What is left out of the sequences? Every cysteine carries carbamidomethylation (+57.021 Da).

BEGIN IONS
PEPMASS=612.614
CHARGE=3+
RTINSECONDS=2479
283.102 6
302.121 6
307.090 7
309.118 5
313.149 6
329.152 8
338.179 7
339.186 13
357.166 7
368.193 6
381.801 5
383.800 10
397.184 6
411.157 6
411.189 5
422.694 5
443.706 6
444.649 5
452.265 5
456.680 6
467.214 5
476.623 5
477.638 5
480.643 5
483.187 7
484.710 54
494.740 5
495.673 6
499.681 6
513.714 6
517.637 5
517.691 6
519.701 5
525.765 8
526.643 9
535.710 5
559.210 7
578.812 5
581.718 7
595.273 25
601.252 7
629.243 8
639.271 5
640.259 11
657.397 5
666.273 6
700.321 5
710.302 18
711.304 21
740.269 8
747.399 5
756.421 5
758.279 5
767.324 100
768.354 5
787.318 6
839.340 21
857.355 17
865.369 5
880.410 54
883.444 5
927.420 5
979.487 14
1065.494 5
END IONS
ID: EVQGDQEAVLGDGAEYR, strong
Mods: none
Calculated mass: 1834.8333 Da
Intensity explained: 44%
Bonds covered: 9 of 16
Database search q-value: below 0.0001
Protein match: NLR family pyrin domain containing 14 (NLRP14, A0A3Q1LRH3)
Protein positions: 112-128
Neutral mass: 1834.820 Da
Residues whose order the peaks leave open: E1-Q3, G4-E7, G13-A14, Y16-R17
Ion assignments: 338.18 = y2 | 467.21 = y3 | 595.27 = y5 | 710.30 = y6 | 767.32 = y7 | 880.41 = y8 | 979.49 = y9 | 525.77 = y10 2+ | 357.17 = b3 | 857.36 = b8 | 639.27 = b6-H2O | 640.26 = b6-NH3 | 839.34 = b8-H2O

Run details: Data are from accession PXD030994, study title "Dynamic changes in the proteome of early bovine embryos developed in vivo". Organism(s): Bos taurus. Sample details: strain: Holstein (donor dams); material: pooled embryos; setting: developed in vivo; time: 8-12 cell stage. Proteins were cut into peptides with trypsin. Spectra were acquired on timsTOF Pro.